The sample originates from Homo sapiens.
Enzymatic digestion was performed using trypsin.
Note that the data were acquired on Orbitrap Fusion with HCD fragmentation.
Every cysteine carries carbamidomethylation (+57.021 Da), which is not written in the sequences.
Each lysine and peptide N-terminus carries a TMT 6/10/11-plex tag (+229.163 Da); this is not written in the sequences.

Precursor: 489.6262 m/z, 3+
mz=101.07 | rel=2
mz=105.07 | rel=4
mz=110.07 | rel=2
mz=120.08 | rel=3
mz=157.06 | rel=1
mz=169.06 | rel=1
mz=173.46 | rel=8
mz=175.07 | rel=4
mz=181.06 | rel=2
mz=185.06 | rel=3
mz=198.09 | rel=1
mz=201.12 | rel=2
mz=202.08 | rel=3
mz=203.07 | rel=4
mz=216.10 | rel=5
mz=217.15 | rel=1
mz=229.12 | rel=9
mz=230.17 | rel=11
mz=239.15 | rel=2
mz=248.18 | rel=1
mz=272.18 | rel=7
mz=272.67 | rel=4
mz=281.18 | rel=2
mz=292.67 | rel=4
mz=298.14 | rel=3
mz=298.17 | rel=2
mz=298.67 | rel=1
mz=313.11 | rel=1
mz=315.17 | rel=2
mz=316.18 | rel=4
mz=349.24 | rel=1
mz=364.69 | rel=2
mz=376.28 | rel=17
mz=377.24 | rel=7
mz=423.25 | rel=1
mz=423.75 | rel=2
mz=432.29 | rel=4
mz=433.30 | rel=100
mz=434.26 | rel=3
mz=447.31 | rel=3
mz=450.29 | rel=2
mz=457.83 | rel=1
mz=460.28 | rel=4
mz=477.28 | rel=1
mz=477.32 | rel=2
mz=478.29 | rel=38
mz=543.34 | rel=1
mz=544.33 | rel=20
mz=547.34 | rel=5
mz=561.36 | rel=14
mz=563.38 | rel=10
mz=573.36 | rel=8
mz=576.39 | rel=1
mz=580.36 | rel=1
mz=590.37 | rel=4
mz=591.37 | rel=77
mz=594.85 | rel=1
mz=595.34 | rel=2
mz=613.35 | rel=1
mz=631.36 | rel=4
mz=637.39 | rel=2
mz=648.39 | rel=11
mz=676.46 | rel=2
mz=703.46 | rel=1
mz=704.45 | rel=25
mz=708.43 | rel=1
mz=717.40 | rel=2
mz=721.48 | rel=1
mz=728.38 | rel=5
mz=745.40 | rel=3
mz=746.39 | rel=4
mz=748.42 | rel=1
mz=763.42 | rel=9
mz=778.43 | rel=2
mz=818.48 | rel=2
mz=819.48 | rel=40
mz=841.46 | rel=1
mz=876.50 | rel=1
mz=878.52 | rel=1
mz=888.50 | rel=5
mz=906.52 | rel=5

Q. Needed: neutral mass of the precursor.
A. Subtract 1.00728 from the m/z and multiply the result by 3: 1465.857 Da.

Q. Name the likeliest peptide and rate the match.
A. {"FTILDSQGK": "high, 99%"}

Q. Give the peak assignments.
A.
- Q immonium, 101.07
- F immonium, 120.08
- int. DS-CO, 175.07
- int. DS-H2O, 185.06
- int. SQ-H2O, 198.09
- int. LD-CO, 201.12
- int. DS, 203.07
- int. SQ, 216.10
- y2++, 217.15
- int. LD, 229.12
- intact tag, 230.17
- y3-NH3++, 272.67
- y3++, 281.18
- y4-NH3++, 316.18
- a1, 349.24
- y1, 376.28
- b1, 377.24
- y2, 433.30
- a2, 450.29
- b2-H2O, 460.28
- b2, 478.29
- y3-NH3, 544.33
- y3, 561.36
- a3, 563.38
- b3-H2O, 573.36
- b3, 591.37
- y4-NH3, 631.36
- y4, 648.39
- a4, 676.46
- b4, 704.45
- y5-H2O, 745.40
- y5-NH3, 746.39
- y5, 763.42
- b5, 819.48
- y6, 876.50
- a6, 878.52
- b6-H2O, 888.50
- b6, 906.52

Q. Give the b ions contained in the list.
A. b1, b2, b3, b4, b5 and b6.

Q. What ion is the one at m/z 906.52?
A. It is b6 at m/z 906.52: the first 6 residues (FTILDS), charge 1+.

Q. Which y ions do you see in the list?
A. y1, y2, y3, y4, y5 and y6.